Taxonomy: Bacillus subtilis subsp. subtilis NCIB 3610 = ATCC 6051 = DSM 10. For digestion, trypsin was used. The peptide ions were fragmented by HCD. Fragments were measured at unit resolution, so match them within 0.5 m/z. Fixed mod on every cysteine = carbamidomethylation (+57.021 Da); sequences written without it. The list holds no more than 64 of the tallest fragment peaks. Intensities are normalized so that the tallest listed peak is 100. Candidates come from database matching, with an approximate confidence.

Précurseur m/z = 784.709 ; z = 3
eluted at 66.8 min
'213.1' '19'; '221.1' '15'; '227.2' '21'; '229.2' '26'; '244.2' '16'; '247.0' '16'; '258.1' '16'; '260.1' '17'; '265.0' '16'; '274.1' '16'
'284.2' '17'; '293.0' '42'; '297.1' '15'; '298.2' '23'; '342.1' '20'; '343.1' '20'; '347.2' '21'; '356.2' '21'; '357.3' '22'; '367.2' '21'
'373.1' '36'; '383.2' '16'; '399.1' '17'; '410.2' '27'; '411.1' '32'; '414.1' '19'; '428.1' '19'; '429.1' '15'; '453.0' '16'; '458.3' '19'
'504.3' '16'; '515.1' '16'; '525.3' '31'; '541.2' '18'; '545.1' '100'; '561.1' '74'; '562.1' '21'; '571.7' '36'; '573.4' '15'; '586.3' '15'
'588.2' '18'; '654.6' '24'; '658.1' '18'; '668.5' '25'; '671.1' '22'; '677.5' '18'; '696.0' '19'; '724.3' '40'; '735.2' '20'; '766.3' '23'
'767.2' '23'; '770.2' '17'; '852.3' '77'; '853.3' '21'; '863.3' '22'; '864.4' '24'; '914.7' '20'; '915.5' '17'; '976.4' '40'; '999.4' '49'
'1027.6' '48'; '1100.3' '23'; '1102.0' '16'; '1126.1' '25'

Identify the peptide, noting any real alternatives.
YEICPAEIIYTFGAYGMPTR (secure)

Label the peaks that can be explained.
  258.1 y2-H2O
  265.0 a2
  293.0 b2
  373.1 y3
  504.3 y4
  545.1 b9^2+
  561.1 y5
  562.1 y5 isotope
  677.5 b11^2+
  724.3 y6
  852.3 y8
  853.3 y8 isotope
  863.3 b7
  976.4 b8
  999.4 y9

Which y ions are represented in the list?
y3, y4, y5, y6, y8 and y9.

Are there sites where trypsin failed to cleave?
None were missed.

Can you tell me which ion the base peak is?
m/z 545.1 corresponds to b9^2+, i.e. the first 9 residues (YEICPAEII), charge 2+.